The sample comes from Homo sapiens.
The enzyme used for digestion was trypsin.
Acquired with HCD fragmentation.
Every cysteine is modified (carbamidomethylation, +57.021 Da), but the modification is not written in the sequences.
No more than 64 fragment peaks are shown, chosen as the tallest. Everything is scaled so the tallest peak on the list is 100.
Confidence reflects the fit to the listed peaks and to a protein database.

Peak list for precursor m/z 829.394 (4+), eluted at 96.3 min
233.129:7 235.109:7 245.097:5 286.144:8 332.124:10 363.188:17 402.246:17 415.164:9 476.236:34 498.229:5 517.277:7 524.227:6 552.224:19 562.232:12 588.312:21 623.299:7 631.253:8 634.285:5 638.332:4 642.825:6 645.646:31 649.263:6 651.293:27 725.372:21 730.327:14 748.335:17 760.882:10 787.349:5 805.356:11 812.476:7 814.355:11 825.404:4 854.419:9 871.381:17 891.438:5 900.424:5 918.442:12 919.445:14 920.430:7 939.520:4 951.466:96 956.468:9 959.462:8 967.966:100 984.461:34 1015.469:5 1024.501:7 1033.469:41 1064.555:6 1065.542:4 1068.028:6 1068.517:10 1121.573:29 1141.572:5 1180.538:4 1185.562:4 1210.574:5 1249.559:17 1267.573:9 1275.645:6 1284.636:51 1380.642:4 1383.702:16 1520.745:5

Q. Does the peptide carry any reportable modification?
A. Yep: oxidation on M5.

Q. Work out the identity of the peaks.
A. a2 at 233.129, internal FS at 235.109, internal PM[+15.9949] at 245.097, y5-NH3^2 at 286.144, y6^2 at 363.188, y3 at 402.246, internal PGME at 415.164, y8^2 at 476.236, y4 at 517.277, internal PGMEH at 552.224, b5 at 562.232, y5 at 588.312, b6-H2O at 631.253, y11^2 at 642.825, y17^3 at 645.646, b6 at 649.263, internal PGMEHV at 651.293, y6 at 725.372, b7-H2O at 730.327, b7 at 748.335, y13^2 at 760.882, b8-H2O at 787.349, b8 at 805.356, y14^2 at 825.404, y7 at 854.419, b9-H2O at 900.424, b9 at 918.442, y16^2 at 919.445, y8 at 951.466, y17-NH3^2 at 959.462, y17^2 at 967.966, b10-H2O at 1015.469, y18^2 at 1024.501, b10 at 1033.469, y9 at 1064.555, y19^2 at 1068.028, y10 at 1121.573, y20^2 at 1141.572, b11 at 1180.538, b12-H2O at 1249.559, b12 at 1267.573, y11 at 1284.636, b13 at 1380.642, y12 at 1383.702, y13 at 1520.745

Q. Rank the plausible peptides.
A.
* PYGPM[+15.9949]SVGLDFSLPGMEHVYGIPEHADNLR - 98%

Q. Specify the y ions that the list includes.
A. y3, y4, y5, y6, y7, y8, y9, y10, y11, y12, y13, y14, y16, y17, y18, y19 and y20.

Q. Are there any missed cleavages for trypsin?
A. It has none.

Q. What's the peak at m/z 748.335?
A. For m/z 748.335, the assignment is b7: the first 7 residues (PYGPMSV), charge 1+.